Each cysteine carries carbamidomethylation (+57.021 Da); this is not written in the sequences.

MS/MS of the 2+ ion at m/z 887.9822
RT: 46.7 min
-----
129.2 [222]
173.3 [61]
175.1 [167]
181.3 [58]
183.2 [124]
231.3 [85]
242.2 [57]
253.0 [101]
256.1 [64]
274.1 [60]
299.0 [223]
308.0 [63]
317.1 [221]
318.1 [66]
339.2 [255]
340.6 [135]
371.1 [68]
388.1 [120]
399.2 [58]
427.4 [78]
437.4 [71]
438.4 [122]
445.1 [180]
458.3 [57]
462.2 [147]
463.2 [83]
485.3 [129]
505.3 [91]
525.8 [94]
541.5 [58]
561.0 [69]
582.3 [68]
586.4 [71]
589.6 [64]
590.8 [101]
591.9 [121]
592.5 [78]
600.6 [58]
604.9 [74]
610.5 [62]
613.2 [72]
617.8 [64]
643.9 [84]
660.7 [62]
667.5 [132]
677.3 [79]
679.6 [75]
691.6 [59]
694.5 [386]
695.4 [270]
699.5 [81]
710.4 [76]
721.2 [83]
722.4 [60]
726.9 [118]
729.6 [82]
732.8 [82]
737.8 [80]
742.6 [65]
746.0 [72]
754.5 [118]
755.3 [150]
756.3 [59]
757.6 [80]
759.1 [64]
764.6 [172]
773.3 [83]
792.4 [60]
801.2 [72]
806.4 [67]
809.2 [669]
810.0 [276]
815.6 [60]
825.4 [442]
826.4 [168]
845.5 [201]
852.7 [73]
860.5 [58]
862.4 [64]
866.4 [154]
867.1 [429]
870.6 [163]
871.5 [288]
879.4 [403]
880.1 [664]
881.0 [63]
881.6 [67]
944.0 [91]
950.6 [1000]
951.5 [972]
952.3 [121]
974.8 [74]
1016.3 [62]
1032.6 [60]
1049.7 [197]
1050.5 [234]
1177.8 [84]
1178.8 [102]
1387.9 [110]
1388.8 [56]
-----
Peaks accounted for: 175.1 y1; 242.2 b2-H2O; 317.1 b3; 371.1 b4-NH3; 388.1 b4; 427.4 y8(2+); 485.3 b5; 525.8 y10(2+); 694.5 y13(2+); 754.5 y7; 809.2 y16(2+); 825.4 b8; 826.4 b8 iso1; 879.4 parent-H2O(2+); 950.6 y9; 1032.6 y10-NH3; 1049.7 y10; 1177.8 y11; 1387.9 y13; 1388.8 y13 iso1
Leading candidate: [Carbamyl]-DTGAPIKVPVGHNTLGR
Match confidence: more likely than not

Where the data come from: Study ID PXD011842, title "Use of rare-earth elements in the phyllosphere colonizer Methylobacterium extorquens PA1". Sample species: Methylorubrum extorquens PA1. Sample conditions: strain: PA1; material: bacterial cells. The proteins underwent trypsin digestion. The fragmentation method was HCD, and the measurements were made on Orbitrap Fusion. Fragment m/z values are accurate only to about 0.5.